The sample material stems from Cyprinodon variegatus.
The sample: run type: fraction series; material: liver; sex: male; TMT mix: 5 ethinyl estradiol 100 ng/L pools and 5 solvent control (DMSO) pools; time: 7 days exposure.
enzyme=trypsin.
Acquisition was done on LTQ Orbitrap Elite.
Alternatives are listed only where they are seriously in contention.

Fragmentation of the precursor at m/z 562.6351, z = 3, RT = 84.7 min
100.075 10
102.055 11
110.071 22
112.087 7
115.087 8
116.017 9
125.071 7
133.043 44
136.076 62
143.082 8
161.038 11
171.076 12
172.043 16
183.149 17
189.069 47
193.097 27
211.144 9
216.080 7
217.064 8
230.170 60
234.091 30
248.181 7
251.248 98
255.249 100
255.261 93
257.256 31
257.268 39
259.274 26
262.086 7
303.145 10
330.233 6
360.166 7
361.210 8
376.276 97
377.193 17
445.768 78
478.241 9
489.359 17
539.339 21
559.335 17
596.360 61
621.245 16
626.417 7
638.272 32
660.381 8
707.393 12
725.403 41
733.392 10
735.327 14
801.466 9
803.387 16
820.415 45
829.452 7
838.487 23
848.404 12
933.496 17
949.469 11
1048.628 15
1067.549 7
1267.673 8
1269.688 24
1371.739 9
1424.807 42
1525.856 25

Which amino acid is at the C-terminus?
K = lysine.

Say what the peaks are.
- 102.06: immonium E
- 112.09: immonium R-NH3
- 133.04: a1
- 136.08: immonium Y
- 230.17: whole tag
- 234.09: a2
- 262.09: b2
- 376.28: y1
- 377.19: internal GYR
- 478.24: internal TGYR
- 539.34: y2
- 596.36: y3
- 621.25: b5-NH3
- 638.27: b5
- 707.39: y4-H2O
- 725.40: y4
- 735.33: b6
- 820.42: a7
- 838.49: y5
- 848.40: b7
- 1048.63: y7
- 1424.81: y10
- 1525.86: y11

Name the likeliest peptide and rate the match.
C[+57.0215]TGYRPILEGYK[+229.1629]
Certainty: 99%